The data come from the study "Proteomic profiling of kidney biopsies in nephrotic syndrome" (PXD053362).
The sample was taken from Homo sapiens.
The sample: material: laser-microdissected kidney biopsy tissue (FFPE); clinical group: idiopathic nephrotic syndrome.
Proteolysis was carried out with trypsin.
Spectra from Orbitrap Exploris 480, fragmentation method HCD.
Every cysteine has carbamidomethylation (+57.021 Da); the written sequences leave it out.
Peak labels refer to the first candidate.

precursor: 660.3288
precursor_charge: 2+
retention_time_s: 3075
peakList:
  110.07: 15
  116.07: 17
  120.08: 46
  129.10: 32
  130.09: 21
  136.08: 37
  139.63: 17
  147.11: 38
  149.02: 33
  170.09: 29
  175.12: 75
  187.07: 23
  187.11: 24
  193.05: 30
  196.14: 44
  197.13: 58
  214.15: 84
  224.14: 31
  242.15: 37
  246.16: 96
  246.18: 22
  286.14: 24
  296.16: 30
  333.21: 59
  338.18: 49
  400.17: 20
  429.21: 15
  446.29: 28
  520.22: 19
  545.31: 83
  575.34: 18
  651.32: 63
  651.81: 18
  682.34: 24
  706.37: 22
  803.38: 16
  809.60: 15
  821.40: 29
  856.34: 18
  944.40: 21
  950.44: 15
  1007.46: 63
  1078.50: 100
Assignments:
y1-18: 129.10
y1-17: 130.09
y1: 147.11
GE internal: 187.07
SV internal: 187.11
a2: 214.15
b2-18: 224.14
b2: 242.15
y2: 246.18
b3-17: 296.16
y3: 333.21
y4: 446.29
y5: 575.34
precursor-18^2: 651.32
precursor-17^2: 651.81
y6: 706.37
y7-18: 803.38
y7: 821.40
b8-18: 856.34
y8: 950.44
y9: 1007.46
y10: 1078.50
Putative peptide: QLAGEDMEISVK
Confidence: confident
Precursor mass error: -0.6 ppm
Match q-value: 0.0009
Protein: Calpain-1 catalytic subunit (CAPN1, P07384)
Species: Homo sapiens